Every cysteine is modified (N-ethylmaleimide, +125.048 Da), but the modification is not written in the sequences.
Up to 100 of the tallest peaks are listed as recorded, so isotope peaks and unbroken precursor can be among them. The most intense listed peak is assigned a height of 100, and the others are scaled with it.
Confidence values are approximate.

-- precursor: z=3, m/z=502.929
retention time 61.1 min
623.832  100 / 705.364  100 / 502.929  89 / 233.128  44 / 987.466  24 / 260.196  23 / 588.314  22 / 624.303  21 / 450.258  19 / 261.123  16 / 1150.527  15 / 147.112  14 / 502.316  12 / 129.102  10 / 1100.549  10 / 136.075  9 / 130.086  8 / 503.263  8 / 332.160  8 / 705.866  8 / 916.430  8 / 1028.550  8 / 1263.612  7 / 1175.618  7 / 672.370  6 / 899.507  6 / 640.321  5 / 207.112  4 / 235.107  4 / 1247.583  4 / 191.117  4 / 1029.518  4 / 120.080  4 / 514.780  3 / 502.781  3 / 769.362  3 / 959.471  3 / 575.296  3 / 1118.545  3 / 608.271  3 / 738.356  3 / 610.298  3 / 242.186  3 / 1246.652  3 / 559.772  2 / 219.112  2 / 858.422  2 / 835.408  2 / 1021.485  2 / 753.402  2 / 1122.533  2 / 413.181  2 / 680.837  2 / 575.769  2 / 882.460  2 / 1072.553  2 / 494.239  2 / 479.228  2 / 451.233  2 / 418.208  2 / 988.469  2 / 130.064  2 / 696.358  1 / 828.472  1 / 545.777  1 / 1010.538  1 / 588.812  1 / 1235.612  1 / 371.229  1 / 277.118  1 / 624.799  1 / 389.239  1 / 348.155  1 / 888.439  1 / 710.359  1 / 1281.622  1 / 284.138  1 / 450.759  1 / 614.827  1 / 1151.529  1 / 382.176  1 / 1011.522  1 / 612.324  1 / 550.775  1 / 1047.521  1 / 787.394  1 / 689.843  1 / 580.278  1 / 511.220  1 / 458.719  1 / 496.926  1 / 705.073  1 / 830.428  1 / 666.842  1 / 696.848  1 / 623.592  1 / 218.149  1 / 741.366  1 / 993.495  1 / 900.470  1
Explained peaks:
ion	m/z
y1 +K	147.112
y2 +L	260.196
y3 +E	389.239
y5 +PW	672.370
y6 +R	828.472
y7 +A	899.507
y7 2+	450.258
y8 +E	1028.550
y8 2+	514.780
y9 +F	1175.618
y9 2+	588.314
y10 +A	1246.652
y10 2+	623.832
y11 2+ +Y	705.364
b2 +PY	261.123
b3 +A	332.160
b4 +F	479.228
b5 +E	608.271
b7 +AR	835.408
b7 2+	418.208
b9 +PW	1118.545
b9 2+	559.772
b10 +E	1247.583
b11 2+ +L	680.837
y1-H2O	129.102
y1-NH3	130.086
y2-H2O	242.186
y3-H2O	371.229
y8-H2O	1010.538
y8-NH3	1011.522
y10-H2O 2+	614.827
y11-H2O 2+	696.358
y11-NH3 2+	696.848
a2	233.128
a4	451.233
a5	580.278
p-H2O 3+	496.926
p 3+	502.929
int AF-CO	191.117
int YA-CO	207.112
int AF	219.112
int YA	235.107
int FE	277.118
int PW	284.138
int AFE	348.155
int YAF	382.176
int PWE	413.181
int YAFE	511.220
immonium F	120.080
immonium Y	136.075
y7 2+ M+1	450.759
p 3+ M+1	503.263
y9 2+ M+1	588.812
y11 2+ M+1	705.866
Interpretation: PYAFEARPWELK
Chance of being right: 0.99
Close rivals: none in contention
Mods: none
Cleavages seen: 10 of 11
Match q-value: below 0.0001
Residues whose order the peaks leave open: P8-W9

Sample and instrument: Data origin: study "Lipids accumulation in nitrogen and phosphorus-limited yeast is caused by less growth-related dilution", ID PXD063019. The study covers Yarrowia lipolytica and Rhodotorula toruloides. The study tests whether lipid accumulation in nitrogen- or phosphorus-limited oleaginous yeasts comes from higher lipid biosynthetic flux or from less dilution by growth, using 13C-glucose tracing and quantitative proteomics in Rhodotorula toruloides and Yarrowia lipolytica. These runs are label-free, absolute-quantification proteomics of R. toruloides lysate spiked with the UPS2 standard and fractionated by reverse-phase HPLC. Digestion of the proteins employed trypsin. Peptide fragmentation: HCD.